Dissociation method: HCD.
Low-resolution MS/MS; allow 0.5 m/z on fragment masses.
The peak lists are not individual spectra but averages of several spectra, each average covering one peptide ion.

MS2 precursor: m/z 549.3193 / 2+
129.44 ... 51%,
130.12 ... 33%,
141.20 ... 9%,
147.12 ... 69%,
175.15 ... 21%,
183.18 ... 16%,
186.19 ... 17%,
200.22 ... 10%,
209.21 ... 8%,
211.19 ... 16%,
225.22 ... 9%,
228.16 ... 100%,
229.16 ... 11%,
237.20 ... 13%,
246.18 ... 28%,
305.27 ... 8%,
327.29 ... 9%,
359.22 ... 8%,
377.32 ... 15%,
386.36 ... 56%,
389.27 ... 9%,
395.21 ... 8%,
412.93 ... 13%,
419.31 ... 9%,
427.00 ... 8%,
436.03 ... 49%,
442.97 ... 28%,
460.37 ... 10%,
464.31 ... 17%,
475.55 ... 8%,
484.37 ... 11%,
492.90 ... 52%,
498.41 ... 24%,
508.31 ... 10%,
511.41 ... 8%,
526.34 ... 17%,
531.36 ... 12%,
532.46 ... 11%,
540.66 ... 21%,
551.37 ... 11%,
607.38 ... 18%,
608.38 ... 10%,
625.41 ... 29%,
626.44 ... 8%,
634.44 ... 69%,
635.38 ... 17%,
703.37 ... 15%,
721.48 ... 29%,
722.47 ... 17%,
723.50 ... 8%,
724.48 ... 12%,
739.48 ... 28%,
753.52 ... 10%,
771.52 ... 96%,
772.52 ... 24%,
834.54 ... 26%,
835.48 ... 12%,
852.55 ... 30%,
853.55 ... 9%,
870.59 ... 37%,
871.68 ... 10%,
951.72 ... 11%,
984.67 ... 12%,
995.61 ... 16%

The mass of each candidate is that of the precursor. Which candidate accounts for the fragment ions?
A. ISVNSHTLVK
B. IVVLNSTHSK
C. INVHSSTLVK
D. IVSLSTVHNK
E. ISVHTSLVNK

Choice C (INVHSSTLVK). b and y ions with a match: 10 for A, 6 for B, 19 for C, 7 for D and 6 for E.

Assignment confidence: almost certain, 99%
Identified fragments:
mz,ion
130.12,y1-17
147.12,y1
200.22,a2
211.19,b2-17
228.16,b2
246.18,y2
327.29,b3
359.22,y3
386.36,y7^2+
436.03,y8^2+
460.37,y4
464.31,b4
492.90,y9^2+
540.66,parent-18^2+
551.37,b5
634.44,y6
635.38,y6 13C
721.48,b7-18
722.47,b7-18 13C
739.48,b7
753.52,y7-18
771.52,y7
772.52,y7 13C
834.54,b8-18
852.55,b8
870.59,y8
871.68,y8 13C
951.72,b9
984.67,y9